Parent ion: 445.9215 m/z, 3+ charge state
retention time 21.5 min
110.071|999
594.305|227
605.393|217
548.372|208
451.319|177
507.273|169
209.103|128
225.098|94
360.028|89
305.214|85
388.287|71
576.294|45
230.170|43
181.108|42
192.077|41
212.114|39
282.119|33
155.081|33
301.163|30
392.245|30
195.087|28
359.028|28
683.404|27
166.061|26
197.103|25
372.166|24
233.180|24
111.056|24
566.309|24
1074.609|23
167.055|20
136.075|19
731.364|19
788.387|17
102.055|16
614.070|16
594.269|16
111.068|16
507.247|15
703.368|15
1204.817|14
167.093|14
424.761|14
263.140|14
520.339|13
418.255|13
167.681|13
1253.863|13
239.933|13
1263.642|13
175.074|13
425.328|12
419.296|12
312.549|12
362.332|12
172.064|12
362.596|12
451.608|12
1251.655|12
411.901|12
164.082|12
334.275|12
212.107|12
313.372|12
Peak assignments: 451.319 = y1, 548.372 = y2, 605.393 = y3, 392.245 = b1, 507.273 = b2, 594.305 = b3, 731.364 = b4, 788.387 = b5, 576.294 = b3-H2O, 566.309 = a3, 703.368 = a4, 155.081 = internal GP, 167.093 = internal HG-CO, 195.087 = internal HG, 197.103 = internal SH-CO, 225.098 = internal SH, 282.119 = internal SHG, 110.071 = Imm-H, 305.214 = whole tag
Candidate sequences: {"[+304.2071]-SDSHGPK[+304.2071]": 0.99}
Modifications: a TMTpro tag on the N-terminus and a TMTpro tag on K7
Chemical formula: C45[13C]14H96N12[15N]4O18
Precursor mass error: -1.0 ppm
Matched intensity: 70%
Source protein: Cytoskeleton-associated protein 4 (CKAP4, Q07065)
Residues: 382-388
Species: Homo sapiens
Precursor neutral mass: 1334.743 Da
Residues the ladder does not order: none

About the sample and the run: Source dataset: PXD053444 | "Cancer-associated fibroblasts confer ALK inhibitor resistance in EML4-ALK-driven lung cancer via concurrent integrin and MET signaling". In terms of species, the sample is from Homo sapiens. The study asks how cancer-associated fibroblasts make EML4-ALK-driven non-small cell lung cancer cells resistant to ALK kinase inhibitors. Cell-type-specific labelling with amino acid precursors (CTAP) was combined with TMTpro 16-plex expression proteomics to compare cancer cells in monoculture and in coculture with fibroblasts, treated with vehicle (DMSO) or an ALK inhibitor, with 4 replicates each. All runs here are high-pH fractions of one multiplexed pool. The sample: run type: fraction series; extract: whole proteome (no phospho-enrichment); tmt channels: vehicle (DMSO) or ALK inhibitor (AL1), monoculture or coculture with fibroblasts, 4 replicates each; fraction: 11. Cleavage enzyme: trypsin. Spectra from Q Exactive, fragmentation method HCD.